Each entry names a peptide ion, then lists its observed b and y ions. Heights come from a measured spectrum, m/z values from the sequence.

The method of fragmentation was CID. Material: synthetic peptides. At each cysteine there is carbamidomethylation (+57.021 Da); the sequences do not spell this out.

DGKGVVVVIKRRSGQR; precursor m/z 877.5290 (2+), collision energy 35
820.016 100 "y(15)^2"
790.473 33 "b(15)^2"
447.231 3 "y(4)"
1151.726 3 "b(11)"
726.444 2 "b(14)^2"
1307.827 2 "b(12)"
727.457 2 "y(13)^2"
603.332 2 "y(5)"
1579.939 2 "b(15)"
867.530 1 "b(9)"
698.947 1 "y(12)^2"
655.377 1 "b(7)"
754.446 1 "b(8)"
649.412 1 "y(11)^2"
759.433 1 "y(6)"
654.417 1 "b(12)^2"
556.309 1 "b(6)"
360.199 1 "y(3)"
457.241 1 "b(5)"
995.625 1 "b(10)"
1451.880 1 "b(14)"
599.878 1 "y(10)^2"
1000.612 1 "y(8)"
1099.681 1 "y(9)"
1297.818 1 "y(11)"
377.727 1 "b(8)^2"
550.344 1 "y(9)^2"
498.316 1 "b(10)^2"
1198.749 1 "y(10)"
576.367 1 "b(11)^2"

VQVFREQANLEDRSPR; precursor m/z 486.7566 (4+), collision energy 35
615.650 100 "y(15)^3"
228.134 34 "b(2)"
315.670 15 "y(5)^2"
315.690 15 "b(5)^2"
258.156 7 "y(4)^2"
327.203 6 "b(3)"
657.823 5 "y(11)^2"
657.844 5 "b(11)^2"
529.273 3 "y(9)^2"
529.274 3 "b(13)^3"
536.780 3 "b(9)^2"
572.964 3 "y(14)^3"
493.754 3 "y(8)^2"
444.240 2 "b(7)^2"
593.302 2 "y(10)^2"
593.322 2 "b(10)^2"
490.918 1 "y(12)^3"
436.733 1 "y(7)^2"
539.941 1 "y(13)^3"
380.191 1 "y(6)^2"
380.211 1 "b(6)^2"
474.271 1 "b(4)"
630.332 1 "y(5)"
630.372 1 "b(5)"
359.204 1 "y(3)"
175.119 1 "y(1)"
715.357 1 "b(12)^2"
272.172 1 "y(2)"
759.374 1 "y(6)"
759.415 1 "b(6)"
329.505 1 "y(8)^3"
479.759 1 "b(8)^2"
958.510 1 "b(8)"
558.285 1 "b(14)^3"
887.473 1 "b(7)"
438.885 1 "y(11)^3"
353.184 1 "y(9)^3"
590.636 1 "b(15)^3"
291.491 1 "y(7)^3"
515.305 1 "y(4)"
1185.597 1 "y(10)"
1185.637 1 "b(10)"
793.408 1 "b(13)^2"
836.924 1 "b(14)^2"
1314.640 1 "y(11)"
1314.680 1 "b(11)"
1072.553 1 "b(9)"
172.440 1 "y(4)^3"
809.408 1 "y(13)^2"
180.106 1 "y(3)^2"
986.501 1 "y(8)"

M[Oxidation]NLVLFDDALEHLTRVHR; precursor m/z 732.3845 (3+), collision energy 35
910.992 100 "y(15)^2"
861.458 97 "y(14)^2"
804.916 37 "y(13)^2"
967.534 26 "y(16)^2"
375.170 22 "b(3)"
474.238 11 "b(4)"
673.868 10 "y(11)^2"
616.355 9 "y(10)^2"
262.086 9 "b(2)"
1024.555 6 "y(17)^2"
668.395 6 "y(5)"
964.444 5 "b(8)"
587.322 4 "b(5)"
524.294 3 "y(8)^2"
411.246 3 "y(3)"
942.488 3 "b(16)^2"
849.417 2 "b(7)"
580.836 2 "y(9)^2"
1035.482 2 "b(9)"
1011.017 1 "b(17)^2"
918.538 1 "y(7)"
567.347 1 "y(4)"
284.177 1 "y(4)^2"
312.178 1 "y(2)"
391.243 1 "y(6)^2"
1160.665 1 "y(9)"
1148.566 1 "b(10)"
781.479 1 "y(6)"
1047.581 1 "y(8)"
764.379 1 "b(13)^2"
1231.702 1 "y(10)"
206.127 1 "y(3)^2"
334.701 1 "y(5)^2"
1277.608 1 "b(11)"

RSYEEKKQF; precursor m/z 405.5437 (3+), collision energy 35
536.246 100 "b(4)"
340.192 54 "y(5)^2"
525.272 45 "b(8)^2"
275.671 33 "y(4)^2"
461.243 29 "b(7)^2"
665.289 23 "b(5)"
166.086 22 "y(1)"
244.140 10 "b(2)"
550.335 10 "y(4)"
793.384 9 "b(6)"
422.240 9 "y(3)"
679.377 5 "y(5)"
294.145 4 "y(2)"
397.196 2 "b(6)^2"
921.479 2 "b(7)"
529.761 2 "y(8)^2"
268.627 2 "b(4)^2"
333.148 1 "b(5)^2"
407.204 1 "b(3)"
486.245 1 "y(7)^2"
808.420 1 "y(6)"
1058.515 1 "y(8)"
971.483 1 "y(7)"

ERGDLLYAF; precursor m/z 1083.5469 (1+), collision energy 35
954.504 100 "y(8)"
918.468 61 "b(8)"
458.199 48 "b(4)"
847.431 31 "b(7)"
684.367 11 "b(6)"
571.283 10 "b(5)"
513.271 1 "y(4)"
798.403 1 "y(7)"
741.382 1 "y(6)"
343.172 1 "b(3)"
400.187 1 "y(3)"

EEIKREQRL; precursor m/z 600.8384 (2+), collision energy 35
535.291 100 "b(8)^2"
416.262 63 "y(3)"
785.415 58 "b(6)"
471.796 57 "y(7)^2"
536.317 52 "y(8)^2"
415.254 14 "y(6)^2"
545.304 13 "y(4)"
656.373 8 "b(5)"
259.092 4 "b(2)"
351.206 3 "y(5)^2"
913.474 2 "b(7)"
288.203 2 "y(2)"
701.405 1 "y(5)"
500.271 1 "b(4)"
1069.575 1 "b(8)"
273.156 1 "y(4)^2"

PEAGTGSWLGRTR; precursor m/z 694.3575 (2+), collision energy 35
581.310 100 "y(11)^2"
1112.548 13 "b(11)"
545.791 8 "y(10)^2"
645.831 6 "y(12)^2"
1213.596 4 "b(12)"
227.103 4 "b(2)"
276.167 4 "y(2)"
438.246 3 "y(7)^2"
602.373 3 "y(5)"
298.140 2 "b(3)"
788.453 2 "y(6)"
489.289 2 "y(4)"
517.281 2 "y(9)^2"
932.506 2 "y(8)"
875.485 2 "y(7)"
466.757 2 "y(8)^2"
355.161 2 "b(4)"
956.447 2 "b(10)"
607.302 2 "b(12)^2"
556.778 2 "b(11)^2"
600.262 2 "b(7)"
513.230 1 "b(6)"
456.209 1 "b(5)"
1090.575 1 "y(10)"
432.268 1 "y(3)"
1161.612 1 "y(11)"
786.342 1 "b(8)"
899.426 1 "b(9)"
394.730 1 "y(6)^2"
1033.554 1 "y(9)"
1290.655 1 "y(12)"

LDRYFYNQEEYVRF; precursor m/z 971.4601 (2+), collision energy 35
857.405 100 "y(12)^2"
713.362 32 "y(5)"
584.319 21 "y(4)"
1229.559 12 "b(9)"
1358.601 11 "b(10)"
888.921 11 "b(13)^2"
858.414 10 "b(6)"
1247.569 8 "y(9)"
1557.701 8 "y(11)"
1084.506 7 "y(8)"
1394.638 7 "y(10)"
695.351 6 "b(5)"
1100.516 5 "b(8)"
842.404 4 "y(6)"
1620.733 4 "b(12)"
548.283 4 "b(4)"
1521.664 4 "b(11)"
385.219 3 "b(3)"
697.822 3 "y(10)^2"
679.804 2 "b(10)^2"
761.336 2 "b(11)^2"
421.256 1 "y(3)"
615.283 1 "b(9)^2"
779.354 1 "y(11)^2"
322.187 1 "y(2)"
624.288 1 "y(9)^2"
810.870 1 "b(12)^2"
972.457 1 "b(7)"
1828.829 1 "y(13)"

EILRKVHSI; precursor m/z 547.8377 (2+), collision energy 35
438.774 100 "b(7)^2"
482.290 52 "b(8)^2"
739.457 21 "y(6)"
739.482 21 "b(6)"
356.193 14 "y(3)"
356.218 14 "b(3)"
483.316 12 "y(8)^2"
876.541 9 "b(7)"
426.774 8 "y(7)^2"
640.414 7 "b(5)"
852.541 5 "y(7)"
219.134 4 "y(2)"
455.261 4 "y(4)"
512.319 4 "b(4)"
583.356 3 "y(5)"
243.134 2 "b(2)"
370.232 1 "y(6)^2"
370.245 1 "b(6)^2"
292.182 1 "y(5)^2"
228.134 1 "y(4)^2"

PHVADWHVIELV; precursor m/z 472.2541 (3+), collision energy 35
649.338 100 "b(11)^2"
592.796 12 "b(10)^2"
422.198 3 "b(7)^2"
528.275 2 "b(9)^2"
231.170 1 "y(2)"
448.255 1 "y(7)^2"
355.216 1 "y(6)^2"
520.251 1 "b(5)"
405.224 1 "b(4)"
590.822 1 "y(10)^2"
843.390 1 "b(7)"
235.119 1 "b(2)"
706.331 1 "b(6)"
942.458 1 "b(8)"
505.769 1 "y(8)^2"
541.287 1 "y(9)^2"
659.351 1 "y(11)^2"
203.116 1 "b(4)^2"
572.365 1 "y(5)"
353.669 1 "b(6)^2"
334.187 1 "b(3)"
1184.585 1 "b(10)"
471.733 1 "b(8)^2"

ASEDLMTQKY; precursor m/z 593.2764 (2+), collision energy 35
647.271 100 "b(6)"
539.282 97 "y(4)"
1004.472 88 "b(9)"
502.740 87 "b(9)^2"
670.323 57 "y(5)"
516.230 50 "b(5)"
182.081 42 "y(1)"
876.377 42 "b(8)"
310.176 37 "y(2)"
898.434 31 "y(7)"
557.758 26 "y(9)^2"
514.242 26 "y(8)^2"
783.407 24 "y(6)"
438.235 22 "y(3)"
403.146 17 "b(4)"
1027.476 16 "y(8)"
748.318 15 "b(7)"
392.207 5 "y(6)^2"
288.119 3 "b(3)"
1114.509 1 "y(9)"

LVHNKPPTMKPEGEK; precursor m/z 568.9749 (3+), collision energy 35
746.882 100 "y(13)^2"
557.284 82 "y(10)^2"
678.353 52 "y(12)^2"
559.272 24 "y(5)"
779.906 19 "b(14)^2"
350.219 18 "b(3)"
621.332 14 "y(11)^2"
1113.561 11 "y(10)"
333.177 8 "y(3)"
687.367 8 "y(6)"
686.874 6 "b(12)^2"
592.357 6 "b(5)"
715.385 6 "b(13)^2"
213.160 5 "b(2)"
464.262 5 "b(4)"
508.758 5 "y(9)^2"
818.408 4 "y(7)"
509.779 4 "b(9)^2"
796.417 2 "y(14)^2"
345.208 2 "b(6)^2"
1016.508 2 "y(9)"
622.353 2 "b(11)^2"
444.259 2 "b(8)^2"
1241.656 2 "y(11)"
1018.550 2 "b(9)"
689.409 2 "b(6)"
919.455 2 "y(8)"
462.219 1 "y(4)"
460.231 1 "y(8)^2"
409.707 1 "y(7)^2"
393.735 1 "b(7)^2"
344.187 1 "y(6)^2"
280.140 1 "y(5)^2"
1146.645 1 "b(10)"
276.155 1 "y(2)"
167.092 1 "y(3)^2"
887.510 1 "b(8)"
1243.698 1 "b(11)"
1355.699 1 "y(12)"

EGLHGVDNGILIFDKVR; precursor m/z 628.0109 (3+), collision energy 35
723.409 100 "y(13)^2"
664.378 74 "y(5)"
777.462 47 "y(6)"
890.546 43 "y(7)"
587.851 32 "y(10)^2"
822.374 26 "b(8)"
445.777 26 "y(7)^2"
609.828 25 "b(12)^2"
402.282 22 "y(3)"
517.309 22 "y(4)"
553.285 22 "b(11)^2"
593.304 22 "b(6)"
645.364 21 "y(11)^2"
791.939 21 "y(14)^2"
389.235 20 "y(6)^2"
992.480 20 "b(10)"
879.396 18 "b(9)"
854.457 16 "b(16)^2"
440.201 15 "b(9)^2"
332.692 12 "y(5)^2"
694.898 10 "y(12)^2"
496.743 9 "b(10)^2"
1105.564 9 "b(11)"
708.331 9 "b(7)"
437.214 9 "b(4)"
804.923 8 "b(15)^2"
740.875 7 "b(14)^2"
274.187 7 "y(2)"
530.829 6 "y(9)^2"
848.481 6 "y(15)^2"
502.319 6 "y(8)^2"
494.236 5 "b(5)"
201.645 5 "y(3)^2"
1003.630 3 "y(8)"
876.991 2 "y(16)^2"
1060.651 2 "y(9)"
411.691 2 "b(8)^2"
300.155 2 "b(3)"
1218.648 2 "b(12)"
219.111 1 "b(4)^2"
187.071 1 "b(2)"
259.158 1 "y(4)^2"
297.156 1 "b(6)^2"
1174.694 1 "y(10)"
1445.811 1 "y(13)"
1388.790 1 "y(12)"
1365.716 1 "b(13)"